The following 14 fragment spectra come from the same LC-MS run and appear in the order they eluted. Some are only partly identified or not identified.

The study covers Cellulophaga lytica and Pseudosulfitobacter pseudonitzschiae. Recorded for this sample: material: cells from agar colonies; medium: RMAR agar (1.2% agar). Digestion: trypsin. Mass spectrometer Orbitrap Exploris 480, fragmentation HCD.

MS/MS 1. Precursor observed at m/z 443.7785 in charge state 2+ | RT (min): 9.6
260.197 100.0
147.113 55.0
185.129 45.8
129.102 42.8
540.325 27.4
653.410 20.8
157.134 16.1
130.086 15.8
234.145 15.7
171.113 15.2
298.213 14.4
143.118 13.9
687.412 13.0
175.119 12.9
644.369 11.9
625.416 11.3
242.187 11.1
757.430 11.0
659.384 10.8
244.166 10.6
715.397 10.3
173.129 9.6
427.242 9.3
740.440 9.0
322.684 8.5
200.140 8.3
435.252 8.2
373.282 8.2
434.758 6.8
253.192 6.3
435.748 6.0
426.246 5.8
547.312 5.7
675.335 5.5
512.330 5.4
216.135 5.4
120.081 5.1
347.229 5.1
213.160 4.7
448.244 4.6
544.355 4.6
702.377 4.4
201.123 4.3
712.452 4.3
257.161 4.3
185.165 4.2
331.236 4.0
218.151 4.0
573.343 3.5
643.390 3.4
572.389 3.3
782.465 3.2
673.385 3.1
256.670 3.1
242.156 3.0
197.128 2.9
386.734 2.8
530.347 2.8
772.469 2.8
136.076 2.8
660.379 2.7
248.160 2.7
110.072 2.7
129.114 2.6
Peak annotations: 129.102 = y1-H2O, 129.114 = Imm-R, 130.086 = y1-NH3, 147.113 = y1, 216.135 = y2-H2O, 234.145 = y2, 347.229 = y3, 427.242 = b4, 512.330 = a5, 540.325 = b5, 625.416 = a6, 653.410 = b6, 712.452 = a7, 740.440 = b7
Candidate: GRNVIISK
ID confidence: about even, 55%

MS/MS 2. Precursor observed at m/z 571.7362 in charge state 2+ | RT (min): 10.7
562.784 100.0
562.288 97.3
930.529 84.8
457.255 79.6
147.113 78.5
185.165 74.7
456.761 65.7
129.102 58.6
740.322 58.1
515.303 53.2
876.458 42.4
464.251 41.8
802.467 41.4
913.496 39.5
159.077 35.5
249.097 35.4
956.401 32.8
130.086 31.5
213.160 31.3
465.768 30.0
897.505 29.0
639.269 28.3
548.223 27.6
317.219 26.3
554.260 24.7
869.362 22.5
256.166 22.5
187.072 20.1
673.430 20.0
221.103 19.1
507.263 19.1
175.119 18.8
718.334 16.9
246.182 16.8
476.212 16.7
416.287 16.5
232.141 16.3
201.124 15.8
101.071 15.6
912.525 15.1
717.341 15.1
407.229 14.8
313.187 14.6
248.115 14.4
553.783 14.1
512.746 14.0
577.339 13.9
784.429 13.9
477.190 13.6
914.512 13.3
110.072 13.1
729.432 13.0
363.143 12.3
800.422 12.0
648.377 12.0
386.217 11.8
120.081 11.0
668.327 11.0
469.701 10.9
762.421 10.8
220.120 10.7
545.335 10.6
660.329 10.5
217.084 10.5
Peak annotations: none
Candidate: unassigned

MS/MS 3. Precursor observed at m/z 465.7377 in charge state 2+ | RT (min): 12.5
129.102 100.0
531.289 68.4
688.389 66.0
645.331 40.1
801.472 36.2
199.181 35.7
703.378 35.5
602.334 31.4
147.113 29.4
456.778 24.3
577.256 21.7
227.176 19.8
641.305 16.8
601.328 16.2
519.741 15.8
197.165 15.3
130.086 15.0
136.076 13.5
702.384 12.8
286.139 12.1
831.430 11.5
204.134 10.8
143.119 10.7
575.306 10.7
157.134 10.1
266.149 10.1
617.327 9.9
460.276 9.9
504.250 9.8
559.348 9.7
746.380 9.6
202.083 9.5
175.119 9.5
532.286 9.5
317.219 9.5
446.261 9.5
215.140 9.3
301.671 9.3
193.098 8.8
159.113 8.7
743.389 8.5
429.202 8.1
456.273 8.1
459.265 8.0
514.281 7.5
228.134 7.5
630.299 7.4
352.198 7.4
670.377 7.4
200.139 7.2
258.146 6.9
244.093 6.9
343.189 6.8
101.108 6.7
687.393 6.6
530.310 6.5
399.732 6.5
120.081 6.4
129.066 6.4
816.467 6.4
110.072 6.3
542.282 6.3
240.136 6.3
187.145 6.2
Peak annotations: 175.119 = y1, 258.146 = a3, 266.149 = y5++, 286.139 = b3, 531.289 = y5, 645.331 = y6
Candidate: DGLNPTASR
ID confidence: about even, 40%

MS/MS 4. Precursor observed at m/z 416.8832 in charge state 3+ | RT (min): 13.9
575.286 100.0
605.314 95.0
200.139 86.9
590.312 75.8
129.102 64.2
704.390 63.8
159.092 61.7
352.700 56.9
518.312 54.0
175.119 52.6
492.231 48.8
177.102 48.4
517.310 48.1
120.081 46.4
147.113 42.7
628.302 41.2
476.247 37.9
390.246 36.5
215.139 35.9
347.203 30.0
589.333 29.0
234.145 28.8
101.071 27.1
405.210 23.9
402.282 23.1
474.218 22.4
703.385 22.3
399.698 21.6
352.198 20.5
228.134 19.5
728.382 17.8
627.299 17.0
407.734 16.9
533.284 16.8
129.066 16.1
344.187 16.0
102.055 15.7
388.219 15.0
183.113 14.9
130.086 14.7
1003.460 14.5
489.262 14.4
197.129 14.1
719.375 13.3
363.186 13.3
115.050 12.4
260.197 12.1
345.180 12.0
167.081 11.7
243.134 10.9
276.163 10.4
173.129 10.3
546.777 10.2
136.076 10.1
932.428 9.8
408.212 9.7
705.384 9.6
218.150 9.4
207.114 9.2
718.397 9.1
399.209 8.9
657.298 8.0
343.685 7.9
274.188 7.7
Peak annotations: 101.071 = Imm-Q, 120.081 = Imm-F, 129.102 = a2, 130.086 = y1-NH3, 147.113 = y1, 183.113 = y3++, 200.139 = y2-H2O, 218.150 = y2, 476.247 = y4-NH3, 489.262 = y8++, 546.777 = y9++, 575.286 = y10++
Candidate: VGDNVRDQFAK
ID confidence: highly likely, 95%
Elemental formula: C53H85N17O18 | Error: +1.5 ppm | Bond coverage: 6 of 10 | Source protein: DUF4837 domain-containing protein (Celly_1342, F0RHC8) | Protein positions: 52-62

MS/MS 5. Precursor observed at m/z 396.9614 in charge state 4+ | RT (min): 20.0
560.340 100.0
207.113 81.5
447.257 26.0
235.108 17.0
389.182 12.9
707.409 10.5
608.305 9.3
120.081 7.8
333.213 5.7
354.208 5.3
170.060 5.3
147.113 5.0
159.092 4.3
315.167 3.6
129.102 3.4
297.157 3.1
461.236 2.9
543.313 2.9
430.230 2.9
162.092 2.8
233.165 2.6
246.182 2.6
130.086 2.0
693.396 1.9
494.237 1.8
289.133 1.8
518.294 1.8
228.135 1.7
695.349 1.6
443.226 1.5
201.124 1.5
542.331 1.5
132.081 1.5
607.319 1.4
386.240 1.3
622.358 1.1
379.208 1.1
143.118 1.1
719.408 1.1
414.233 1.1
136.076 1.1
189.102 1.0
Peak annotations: none
Candidate: no confident match

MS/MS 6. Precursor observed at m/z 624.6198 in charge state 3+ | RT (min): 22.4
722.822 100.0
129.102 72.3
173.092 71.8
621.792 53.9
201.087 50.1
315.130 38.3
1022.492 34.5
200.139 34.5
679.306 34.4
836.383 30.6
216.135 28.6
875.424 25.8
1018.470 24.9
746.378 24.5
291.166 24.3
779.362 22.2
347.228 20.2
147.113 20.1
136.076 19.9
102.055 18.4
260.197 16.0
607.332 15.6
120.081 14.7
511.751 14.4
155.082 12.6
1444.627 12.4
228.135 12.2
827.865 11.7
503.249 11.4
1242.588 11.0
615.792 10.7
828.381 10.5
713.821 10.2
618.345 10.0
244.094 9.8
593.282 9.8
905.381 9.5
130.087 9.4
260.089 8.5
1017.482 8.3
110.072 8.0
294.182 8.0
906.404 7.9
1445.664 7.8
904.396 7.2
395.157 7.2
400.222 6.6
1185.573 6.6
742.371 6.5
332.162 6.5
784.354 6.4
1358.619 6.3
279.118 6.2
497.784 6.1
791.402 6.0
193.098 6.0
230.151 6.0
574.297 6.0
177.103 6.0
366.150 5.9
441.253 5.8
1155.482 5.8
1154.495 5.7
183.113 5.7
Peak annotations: none
Candidate: unassigned

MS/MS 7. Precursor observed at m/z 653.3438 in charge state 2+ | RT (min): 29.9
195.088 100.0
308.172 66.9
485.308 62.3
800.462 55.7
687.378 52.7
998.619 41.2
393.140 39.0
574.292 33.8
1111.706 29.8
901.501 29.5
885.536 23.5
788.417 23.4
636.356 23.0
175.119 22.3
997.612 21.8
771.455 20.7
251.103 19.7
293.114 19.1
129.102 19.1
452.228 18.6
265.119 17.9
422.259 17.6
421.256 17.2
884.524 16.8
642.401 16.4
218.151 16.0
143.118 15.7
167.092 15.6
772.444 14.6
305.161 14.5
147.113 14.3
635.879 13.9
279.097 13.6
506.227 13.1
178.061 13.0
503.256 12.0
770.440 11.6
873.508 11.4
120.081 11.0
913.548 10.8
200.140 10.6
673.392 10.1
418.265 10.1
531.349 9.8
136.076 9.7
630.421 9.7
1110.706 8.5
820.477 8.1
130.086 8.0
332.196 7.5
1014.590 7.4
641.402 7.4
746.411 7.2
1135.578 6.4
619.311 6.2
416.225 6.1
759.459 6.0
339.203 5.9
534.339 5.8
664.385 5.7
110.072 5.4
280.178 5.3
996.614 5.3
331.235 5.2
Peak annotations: 136.076 = Imm-Y, 175.119 = y1, 251.103 = a2, 279.097 = b2, 393.140 = b3, 416.225 = y4, 503.256 = y5, 506.227 = b4, 574.292 = y6, 619.311 = b5, 687.378 = y7, 800.462 = y8, 913.548 = y9
Candidate: DYNIILASGSPR
ID confidence: almost certain, 99%
Elemental formula: C57H92N16O19 | Error: +0.4 ppm | Bond coverage: 8 of 11 | Source protein: dTTP/UTP pyrophosphatase (Celly_3152, F0RE14) | Protein positions: 8-19
Apparently also in the isolation window: GHILLEGVPGLAK (2+), giving 147.113 = y1, 195.088 = b2, 218.151 = y2, 308.172 = b3, 331.235 = y3, 421.256 = b4, 485.308 = y5, 534.339 = b5, 641.402 = y7, 770.440 = y8, 996.614 = y10

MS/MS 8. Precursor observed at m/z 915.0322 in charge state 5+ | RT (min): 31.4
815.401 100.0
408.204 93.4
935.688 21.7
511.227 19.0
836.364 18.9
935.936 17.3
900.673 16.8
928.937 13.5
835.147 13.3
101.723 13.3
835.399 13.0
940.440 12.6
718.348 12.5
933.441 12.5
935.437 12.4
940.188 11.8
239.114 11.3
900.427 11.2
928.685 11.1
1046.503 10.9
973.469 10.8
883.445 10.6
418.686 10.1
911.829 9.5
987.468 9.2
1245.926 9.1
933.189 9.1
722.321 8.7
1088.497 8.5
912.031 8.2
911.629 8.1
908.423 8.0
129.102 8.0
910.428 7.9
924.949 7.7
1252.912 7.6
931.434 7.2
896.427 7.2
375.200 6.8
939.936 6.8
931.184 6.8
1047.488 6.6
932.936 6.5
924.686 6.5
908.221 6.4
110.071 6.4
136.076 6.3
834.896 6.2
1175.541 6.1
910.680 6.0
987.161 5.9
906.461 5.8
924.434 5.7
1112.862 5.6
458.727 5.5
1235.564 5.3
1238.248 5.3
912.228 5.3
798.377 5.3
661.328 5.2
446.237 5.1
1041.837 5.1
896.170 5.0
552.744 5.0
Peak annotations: none
Candidate: none found

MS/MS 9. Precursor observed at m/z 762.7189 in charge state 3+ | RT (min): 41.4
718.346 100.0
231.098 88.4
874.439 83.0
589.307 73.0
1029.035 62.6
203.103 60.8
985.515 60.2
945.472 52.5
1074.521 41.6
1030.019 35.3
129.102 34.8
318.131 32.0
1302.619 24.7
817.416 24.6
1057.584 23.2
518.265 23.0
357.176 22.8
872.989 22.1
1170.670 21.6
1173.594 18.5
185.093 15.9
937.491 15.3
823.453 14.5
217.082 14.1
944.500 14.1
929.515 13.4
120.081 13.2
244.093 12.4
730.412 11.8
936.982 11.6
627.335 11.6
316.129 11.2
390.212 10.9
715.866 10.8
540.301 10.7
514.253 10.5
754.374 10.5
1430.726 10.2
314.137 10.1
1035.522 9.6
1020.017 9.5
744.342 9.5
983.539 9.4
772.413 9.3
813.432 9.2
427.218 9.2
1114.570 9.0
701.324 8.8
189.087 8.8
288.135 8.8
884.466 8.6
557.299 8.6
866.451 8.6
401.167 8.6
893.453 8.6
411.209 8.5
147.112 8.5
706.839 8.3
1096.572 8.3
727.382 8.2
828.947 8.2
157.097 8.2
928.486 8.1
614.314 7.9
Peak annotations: none
Candidate: no confident match

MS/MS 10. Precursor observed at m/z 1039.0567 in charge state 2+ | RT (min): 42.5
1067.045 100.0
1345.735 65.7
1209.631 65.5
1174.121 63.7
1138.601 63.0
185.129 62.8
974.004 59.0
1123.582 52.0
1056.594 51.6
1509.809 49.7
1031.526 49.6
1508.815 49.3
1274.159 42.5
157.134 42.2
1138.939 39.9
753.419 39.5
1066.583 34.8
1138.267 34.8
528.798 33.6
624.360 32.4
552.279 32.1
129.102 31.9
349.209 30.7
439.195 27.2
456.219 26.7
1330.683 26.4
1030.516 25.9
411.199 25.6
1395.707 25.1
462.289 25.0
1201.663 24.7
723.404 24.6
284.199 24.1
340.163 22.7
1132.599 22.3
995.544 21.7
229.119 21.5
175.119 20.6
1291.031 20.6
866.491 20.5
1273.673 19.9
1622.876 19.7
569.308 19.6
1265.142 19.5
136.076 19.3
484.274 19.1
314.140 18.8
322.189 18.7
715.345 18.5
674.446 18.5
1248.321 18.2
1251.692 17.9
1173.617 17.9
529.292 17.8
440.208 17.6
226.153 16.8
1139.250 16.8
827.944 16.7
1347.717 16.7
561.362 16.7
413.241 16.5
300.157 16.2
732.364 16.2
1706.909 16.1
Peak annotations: none
Candidate: no reliable match

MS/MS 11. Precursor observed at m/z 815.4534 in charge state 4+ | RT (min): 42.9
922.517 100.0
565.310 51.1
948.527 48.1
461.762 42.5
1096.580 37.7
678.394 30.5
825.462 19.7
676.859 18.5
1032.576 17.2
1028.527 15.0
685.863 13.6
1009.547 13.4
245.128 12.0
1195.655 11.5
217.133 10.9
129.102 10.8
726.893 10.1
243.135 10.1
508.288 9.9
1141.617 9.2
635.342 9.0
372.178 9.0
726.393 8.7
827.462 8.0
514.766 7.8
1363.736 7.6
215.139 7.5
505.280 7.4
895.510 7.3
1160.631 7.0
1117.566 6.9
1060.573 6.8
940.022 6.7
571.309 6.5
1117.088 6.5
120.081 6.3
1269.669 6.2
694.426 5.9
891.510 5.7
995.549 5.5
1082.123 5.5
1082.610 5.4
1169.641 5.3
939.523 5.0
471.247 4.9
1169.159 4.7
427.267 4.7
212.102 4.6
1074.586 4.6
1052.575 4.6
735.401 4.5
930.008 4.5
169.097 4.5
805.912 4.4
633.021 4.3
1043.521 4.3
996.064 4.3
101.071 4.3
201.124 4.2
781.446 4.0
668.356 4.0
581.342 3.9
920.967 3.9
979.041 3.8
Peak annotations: none
Candidate: no confident match

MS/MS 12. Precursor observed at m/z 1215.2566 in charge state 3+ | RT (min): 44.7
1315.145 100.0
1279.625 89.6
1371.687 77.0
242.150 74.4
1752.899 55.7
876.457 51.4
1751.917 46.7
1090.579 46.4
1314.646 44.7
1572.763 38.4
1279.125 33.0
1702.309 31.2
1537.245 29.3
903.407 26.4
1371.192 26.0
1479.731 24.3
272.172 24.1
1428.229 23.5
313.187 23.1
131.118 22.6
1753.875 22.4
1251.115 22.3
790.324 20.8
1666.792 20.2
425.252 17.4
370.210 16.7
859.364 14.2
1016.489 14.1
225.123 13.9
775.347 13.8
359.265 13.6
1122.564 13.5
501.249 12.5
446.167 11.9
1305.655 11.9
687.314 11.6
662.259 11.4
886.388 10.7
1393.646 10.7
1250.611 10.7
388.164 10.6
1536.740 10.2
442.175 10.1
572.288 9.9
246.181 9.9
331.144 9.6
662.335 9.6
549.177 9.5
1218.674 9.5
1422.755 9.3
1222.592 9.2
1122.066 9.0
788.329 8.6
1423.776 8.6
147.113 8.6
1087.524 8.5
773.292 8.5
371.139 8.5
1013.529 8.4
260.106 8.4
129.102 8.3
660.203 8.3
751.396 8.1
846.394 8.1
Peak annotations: none
Candidate: not identified

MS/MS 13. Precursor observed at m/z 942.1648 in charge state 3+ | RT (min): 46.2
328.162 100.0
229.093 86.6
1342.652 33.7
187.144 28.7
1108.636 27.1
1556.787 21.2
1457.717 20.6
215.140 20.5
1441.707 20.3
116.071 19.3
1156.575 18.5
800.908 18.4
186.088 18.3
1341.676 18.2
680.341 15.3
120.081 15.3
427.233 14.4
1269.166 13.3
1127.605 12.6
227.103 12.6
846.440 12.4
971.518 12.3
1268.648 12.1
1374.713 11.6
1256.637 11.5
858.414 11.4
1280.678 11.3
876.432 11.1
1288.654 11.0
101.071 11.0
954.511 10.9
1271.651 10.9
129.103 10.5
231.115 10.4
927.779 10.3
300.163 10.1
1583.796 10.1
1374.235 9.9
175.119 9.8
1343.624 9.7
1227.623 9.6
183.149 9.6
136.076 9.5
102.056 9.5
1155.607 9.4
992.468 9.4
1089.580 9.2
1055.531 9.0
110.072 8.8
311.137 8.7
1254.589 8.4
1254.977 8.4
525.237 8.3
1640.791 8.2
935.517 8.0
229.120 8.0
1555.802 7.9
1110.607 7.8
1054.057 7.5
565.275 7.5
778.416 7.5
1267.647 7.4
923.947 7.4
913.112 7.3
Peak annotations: none
Candidate: unidentified

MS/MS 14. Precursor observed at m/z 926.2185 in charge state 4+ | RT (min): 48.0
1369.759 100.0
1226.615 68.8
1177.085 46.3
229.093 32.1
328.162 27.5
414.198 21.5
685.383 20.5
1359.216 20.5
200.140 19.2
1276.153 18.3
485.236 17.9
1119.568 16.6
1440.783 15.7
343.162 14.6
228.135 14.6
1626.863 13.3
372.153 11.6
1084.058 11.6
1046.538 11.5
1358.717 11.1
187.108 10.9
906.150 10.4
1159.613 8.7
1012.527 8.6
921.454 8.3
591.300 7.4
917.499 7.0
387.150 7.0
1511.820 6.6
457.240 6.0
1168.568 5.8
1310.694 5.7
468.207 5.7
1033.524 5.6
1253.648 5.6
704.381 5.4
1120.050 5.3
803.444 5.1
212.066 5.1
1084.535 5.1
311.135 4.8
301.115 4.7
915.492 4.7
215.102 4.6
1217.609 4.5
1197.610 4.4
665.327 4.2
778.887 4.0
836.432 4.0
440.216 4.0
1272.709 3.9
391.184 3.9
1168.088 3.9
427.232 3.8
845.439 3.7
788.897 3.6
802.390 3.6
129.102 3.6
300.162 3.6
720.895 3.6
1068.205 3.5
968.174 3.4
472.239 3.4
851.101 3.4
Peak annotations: 129.102 = y1-H2O, 187.108 = a2, 215.102 = b2, 387.150 = b4, 906.150 = y24+++, 968.174 = y25+++, 1068.205 = y28+++, 1253.648 = y22++, 1358.717 = y24++, 1359.216 = y24++ isotope
Candidate: DVDGLGENWPIGYDDVKPYYDKVDKLIGVFGSK
ID confidence: about even, 60%